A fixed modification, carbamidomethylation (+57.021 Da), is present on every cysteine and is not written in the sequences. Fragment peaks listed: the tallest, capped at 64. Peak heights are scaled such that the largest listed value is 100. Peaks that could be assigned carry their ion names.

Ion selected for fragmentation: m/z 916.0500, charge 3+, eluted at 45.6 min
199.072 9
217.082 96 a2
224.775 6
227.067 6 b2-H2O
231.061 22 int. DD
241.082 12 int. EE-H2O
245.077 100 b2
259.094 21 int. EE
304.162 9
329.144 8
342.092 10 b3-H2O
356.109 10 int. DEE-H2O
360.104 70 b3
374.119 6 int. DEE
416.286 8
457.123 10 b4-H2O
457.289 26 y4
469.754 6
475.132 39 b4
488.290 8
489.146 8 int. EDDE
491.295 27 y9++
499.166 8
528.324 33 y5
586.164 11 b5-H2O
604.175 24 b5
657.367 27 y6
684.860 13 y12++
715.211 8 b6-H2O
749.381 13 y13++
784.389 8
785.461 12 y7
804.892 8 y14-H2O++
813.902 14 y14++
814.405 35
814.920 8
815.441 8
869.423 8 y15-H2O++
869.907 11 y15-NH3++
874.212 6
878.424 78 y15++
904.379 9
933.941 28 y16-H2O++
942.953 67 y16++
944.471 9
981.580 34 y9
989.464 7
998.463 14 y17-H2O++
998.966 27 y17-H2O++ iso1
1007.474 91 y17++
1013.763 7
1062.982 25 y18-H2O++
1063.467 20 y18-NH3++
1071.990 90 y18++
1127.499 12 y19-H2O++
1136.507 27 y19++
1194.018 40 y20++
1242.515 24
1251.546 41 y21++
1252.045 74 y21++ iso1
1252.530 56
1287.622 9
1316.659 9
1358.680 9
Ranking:
* DEDDEEEEEEEEEEPVKEAPGKR: almost certain
Modified residues: none
Error: +0.8 ppm
Intensity explained: 83%
Bonds covered: 15 of 22
Protein: Nucleolin (NCL, P19338)
Protein positions: 258-280
Species: Homo sapiens
Neutral mass: 2745.128 Da

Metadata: The sample originates from Homo sapiens. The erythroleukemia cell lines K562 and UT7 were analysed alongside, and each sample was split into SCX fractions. Experimental condition: strain: UT-7; material: cultured cells; fraction: SCX fraction 1; method: Q Exactive, label-free. Precursor fragmentation: HCD.